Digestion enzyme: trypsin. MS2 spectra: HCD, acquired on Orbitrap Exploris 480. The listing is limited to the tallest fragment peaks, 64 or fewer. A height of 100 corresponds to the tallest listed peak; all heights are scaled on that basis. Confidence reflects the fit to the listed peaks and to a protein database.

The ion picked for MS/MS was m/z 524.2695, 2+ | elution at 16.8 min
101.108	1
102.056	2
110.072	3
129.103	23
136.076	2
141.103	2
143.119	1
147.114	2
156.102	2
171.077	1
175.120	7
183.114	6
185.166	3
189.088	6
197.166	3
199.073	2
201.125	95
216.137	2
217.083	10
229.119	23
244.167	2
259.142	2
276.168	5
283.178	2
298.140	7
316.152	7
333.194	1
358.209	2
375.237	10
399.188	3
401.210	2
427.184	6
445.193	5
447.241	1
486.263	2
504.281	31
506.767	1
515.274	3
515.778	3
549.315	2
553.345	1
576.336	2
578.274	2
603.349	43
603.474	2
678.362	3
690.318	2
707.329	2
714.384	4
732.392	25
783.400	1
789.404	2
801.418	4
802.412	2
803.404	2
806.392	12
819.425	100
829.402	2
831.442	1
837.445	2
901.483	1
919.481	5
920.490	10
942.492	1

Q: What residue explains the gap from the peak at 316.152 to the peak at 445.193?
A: Observed 129.041, residue mass 129.043, matched to glutamate (E).

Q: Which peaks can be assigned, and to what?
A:
- imm E, 102.056
- y1, 175.120
- SE-28 internal, 189.088
- SE-18 internal, 199.073
- a2, 201.125
- SE internal, 217.083
- b2, 229.119
- y2-17, 259.142
- y2, 276.168
- b3-18, 298.140
- b3, 316.152
- y3-17, 358.209
- y3, 375.237
- y7-18^2, 401.210
- b4-18, 427.184
- b4, 445.193
- y4, 504.281
- y5, 603.349
- y6-18, 714.384
- y6, 732.392
- y7-18, 801.418
- y7, 819.425

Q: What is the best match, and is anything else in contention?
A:
1. DLSEVEVTR [probable]

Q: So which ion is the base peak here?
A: The annotation at m/z 819.425 is y7, which stands for the last 7 residues (SEVEVTR), charge 1+.